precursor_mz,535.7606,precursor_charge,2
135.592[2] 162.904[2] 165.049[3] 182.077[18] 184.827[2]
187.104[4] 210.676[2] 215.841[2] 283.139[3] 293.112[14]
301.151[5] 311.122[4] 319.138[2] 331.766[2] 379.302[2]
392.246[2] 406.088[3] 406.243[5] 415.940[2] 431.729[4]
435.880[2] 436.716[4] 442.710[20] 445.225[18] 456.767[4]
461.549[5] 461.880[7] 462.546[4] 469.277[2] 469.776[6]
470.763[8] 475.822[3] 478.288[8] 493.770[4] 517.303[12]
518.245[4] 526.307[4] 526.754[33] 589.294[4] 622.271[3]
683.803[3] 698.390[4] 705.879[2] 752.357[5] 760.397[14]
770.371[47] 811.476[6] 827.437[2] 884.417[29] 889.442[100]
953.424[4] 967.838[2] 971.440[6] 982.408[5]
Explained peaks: 311.12 [y(2) +EY]; 770.37 [y(6)]; 884.42 [y(7) +N]; 442.71 [y(7)++]; 971.44 [y(8) +S]; 301.15 [b(3) +VSN]; 760.40 [b(7)]; 889.44 [b(8) +E]; 445.23 [b(8)++]; 293.11 [y(2)-H2O]; 752.36 [y(6)-H2O]; 953.42 [y(8)-H2O]; 283.14 [b(3)-H2O]; 436.72 [b(8)-NH3++]; 526.75 [prec-H2O++]; 589.29 [int(PKSFE)]
Likeliest peptide: VSNPKSFEY
Probability: 0.99
Other possibilities: n/a
Modifications: none; Elemental formula: C49H71N11O16; Precursor mass error: -1.3 ppm; Protein: Mitochondrial Rho GTPase 1 (RHOT1, Q8IXI2); Protein positions: 498-506; Species: Homo sapiens

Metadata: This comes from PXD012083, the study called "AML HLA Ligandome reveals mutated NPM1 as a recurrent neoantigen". Taxon: Homo sapiens. Recorded for this sample: material: peripheral blood mononuclear cells; clinical group: acute myeloid leukemia; extract: HLA-bound peptides (immunoprecipitation). Protease treatment was omitted before the peptides were measured. Which fragmentation method? CID.